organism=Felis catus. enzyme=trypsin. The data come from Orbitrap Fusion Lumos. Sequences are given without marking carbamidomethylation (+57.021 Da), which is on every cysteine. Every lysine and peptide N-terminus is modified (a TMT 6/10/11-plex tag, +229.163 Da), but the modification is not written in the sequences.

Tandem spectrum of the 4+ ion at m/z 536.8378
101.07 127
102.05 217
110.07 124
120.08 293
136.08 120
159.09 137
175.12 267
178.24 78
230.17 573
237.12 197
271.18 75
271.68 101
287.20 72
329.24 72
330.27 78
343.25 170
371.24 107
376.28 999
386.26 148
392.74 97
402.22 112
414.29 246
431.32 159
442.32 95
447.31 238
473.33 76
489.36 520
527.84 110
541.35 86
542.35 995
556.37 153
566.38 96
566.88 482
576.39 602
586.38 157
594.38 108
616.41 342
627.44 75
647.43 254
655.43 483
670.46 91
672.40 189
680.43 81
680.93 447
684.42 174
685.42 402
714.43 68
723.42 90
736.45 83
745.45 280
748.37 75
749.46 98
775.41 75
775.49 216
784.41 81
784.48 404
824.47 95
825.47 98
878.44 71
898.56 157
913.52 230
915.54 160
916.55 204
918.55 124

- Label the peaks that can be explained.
  376.28,y1 +K
489.36,y2 +I
576.39,y3 +S
647.43,y4 +A
775.49,y5 +Q
566.88,y6^2 +K
616.41,y7^2 +V
680.93,y8^2 +E
745.45,y9^2 +E
343.25,b1 +I
414.29,b2 +A
542.35,b3 +Q
655.43,b4 +L
784.48,b5 +E
913.52,b6 +E
685.42,b8^2 +VK
749.46,b9^2 +Q
736.45,y9-H2O^2
627.44,a4
586.38,internal EVK
714.43,internal EVKQ
101.07,Q immonium
102.05,E immonium
230.17,whole tag

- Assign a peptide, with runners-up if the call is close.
  1. IAQLEEVKQASIK 0.99

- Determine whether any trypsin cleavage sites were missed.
  Total missed: 1 (after K8).

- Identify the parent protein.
  ATP synthase subunit b (ATP5PB, A0ABI7Z181), residues 162 to 174.

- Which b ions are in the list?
  b1, b2, b3, b4, b5, b6, b8 and b9.

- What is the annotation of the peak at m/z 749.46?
  It is b9^2 at m/z 749.46: the first 9 residues (IAQLEEVKQ), charge 2+.